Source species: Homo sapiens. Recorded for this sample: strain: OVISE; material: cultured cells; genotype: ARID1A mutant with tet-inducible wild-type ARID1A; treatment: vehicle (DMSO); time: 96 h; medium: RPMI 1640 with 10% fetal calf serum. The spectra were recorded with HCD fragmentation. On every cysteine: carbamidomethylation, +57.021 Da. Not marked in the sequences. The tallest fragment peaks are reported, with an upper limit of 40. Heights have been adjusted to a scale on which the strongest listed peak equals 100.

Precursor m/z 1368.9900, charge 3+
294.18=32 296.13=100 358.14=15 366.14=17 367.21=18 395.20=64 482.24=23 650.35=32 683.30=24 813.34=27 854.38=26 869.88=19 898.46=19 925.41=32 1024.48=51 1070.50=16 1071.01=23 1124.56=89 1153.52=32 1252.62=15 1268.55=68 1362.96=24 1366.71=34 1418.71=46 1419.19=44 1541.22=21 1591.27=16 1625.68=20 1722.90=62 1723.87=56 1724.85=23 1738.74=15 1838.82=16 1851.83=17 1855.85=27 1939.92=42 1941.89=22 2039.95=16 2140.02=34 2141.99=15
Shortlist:
1. SHAVSSNGNAVEDPMEILITVTDQNDNKPEFTQEVFK via the M+1 peak (0.75)
2. SHAVSSNGNAVEDPMEILITVTDQ(deam)NDNKPEFTQEVFK (0.05)
3. SHAVSSNGNAVEDPMEILITVTDQN(deam)DNKPEFTQEVFK (0.05)
Protein match: Cadherin-1 (CDH1, P12830); Location: 232-268; Protein's organism: Homo sapiens
Annotation, taking the likeliest candidate:
294.18=32[y2+] 296.13=100[b3+] 358.14=15[internal PME] 366.14=17[none] 367.21=18[a4+] 395.20=64[b4+] 482.24=23[b5+] 650.35=32[y5+] 683.30=24[b7+] 813.34=27[b16++] 854.38=26[b9+] 869.88=19[b17++] 898.46=19[y7+] 925.41=32[b10+] 1024.48=51[b11+] 1070.50=16[y18++] 1071.01=23[y18++ isotope] 1124.56=89[y9+] 1153.52=32[b12+] 1252.62=15[none] 1268.55=68[b13+] 1362.96=24[p-NH3+++] 1366.71=34[y11+] 1418.71=46[y24++] 1419.19=44[none] 1541.22=21[none] 1591.27=16[none] 1625.68=20[b16+] 1722.90=62[none] 1723.87=56[none] 1724.85=23[none] 1738.74=15[b17+] 1838.82=16[y15+] 1851.83=17[b18+] 1855.85=27[none] 1939.92=42[y16+] 1941.89=22[none] 2039.95=16[none] 2140.02=34[y18+] 2141.99=15[none]